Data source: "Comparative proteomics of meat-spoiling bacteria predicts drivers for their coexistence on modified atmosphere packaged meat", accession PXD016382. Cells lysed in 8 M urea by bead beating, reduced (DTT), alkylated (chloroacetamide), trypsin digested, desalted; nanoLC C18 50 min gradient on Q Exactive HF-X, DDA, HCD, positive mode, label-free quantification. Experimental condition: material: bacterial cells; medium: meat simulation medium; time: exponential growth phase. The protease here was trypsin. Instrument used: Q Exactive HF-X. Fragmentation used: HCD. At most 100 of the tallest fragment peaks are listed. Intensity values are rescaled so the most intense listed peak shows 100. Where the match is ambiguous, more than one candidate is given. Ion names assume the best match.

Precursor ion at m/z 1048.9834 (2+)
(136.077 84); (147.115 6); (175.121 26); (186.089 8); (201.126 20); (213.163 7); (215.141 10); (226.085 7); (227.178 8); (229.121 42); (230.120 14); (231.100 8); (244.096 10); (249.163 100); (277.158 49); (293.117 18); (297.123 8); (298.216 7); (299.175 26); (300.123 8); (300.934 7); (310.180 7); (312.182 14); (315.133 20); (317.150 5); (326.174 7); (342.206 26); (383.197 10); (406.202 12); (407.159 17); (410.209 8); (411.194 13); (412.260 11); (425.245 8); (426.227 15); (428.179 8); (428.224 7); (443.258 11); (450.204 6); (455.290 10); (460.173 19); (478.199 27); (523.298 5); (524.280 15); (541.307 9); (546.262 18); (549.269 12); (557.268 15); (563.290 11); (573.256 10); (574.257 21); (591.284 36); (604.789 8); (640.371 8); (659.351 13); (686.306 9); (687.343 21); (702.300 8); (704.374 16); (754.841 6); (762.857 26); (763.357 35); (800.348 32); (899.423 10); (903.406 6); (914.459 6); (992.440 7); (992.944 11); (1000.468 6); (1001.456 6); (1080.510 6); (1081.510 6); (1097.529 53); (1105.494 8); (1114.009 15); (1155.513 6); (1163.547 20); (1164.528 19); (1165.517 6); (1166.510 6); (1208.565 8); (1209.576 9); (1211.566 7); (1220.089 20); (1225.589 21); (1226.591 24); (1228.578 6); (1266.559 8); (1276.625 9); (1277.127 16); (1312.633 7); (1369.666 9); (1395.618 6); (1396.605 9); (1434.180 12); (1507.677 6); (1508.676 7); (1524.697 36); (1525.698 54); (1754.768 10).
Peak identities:
  175.121 y(1)
  215.141 b(2)
  300.123 int(DPS)
  312.182 y(2)
  326.174 b(3)-H2O
  426.227 y(3)
  460.173 int(TEND)
  549.269 y(9)²⁺
  557.268 y(4)
  573.256 b(5)
  604.789 y(10)-NH3²⁺
  686.306 y(5)
  762.857 y(13)²⁺
  763.357 y(13)²⁺ isotope
  800.348 y(6)
  899.423 y(7)
  992.440 y(17)²⁺
  992.944 y(17)²⁺ isotope
  1000.468 y(8)
  1080.510 y(9)-NH3
  1081.510 y(9)-NH3 isotope
  1097.529 y(9)
  1208.565 y(10)-NH3
  1209.576 y(10)-NH3 isotope
  1225.589 y(10)
  1226.591 y(10) isotope
  1507.677 y(13)-NH3
  1508.676 y(13)-NH3 isotope
  1524.697 y(13)
  1525.698 y(13) isotope
Peptide: ITENDPSDQPTVNEMNHR
Posterior probability: 0.99
Alternative assignments: none found
Mods: none | Elemental formula: C84H133N27O34S | Error: +14.0 ppm | Bonds covered: 13 of 17 | Observed mass: 2095.952 Da | Order not fixed by the main ion series: E3-D5, P6-D8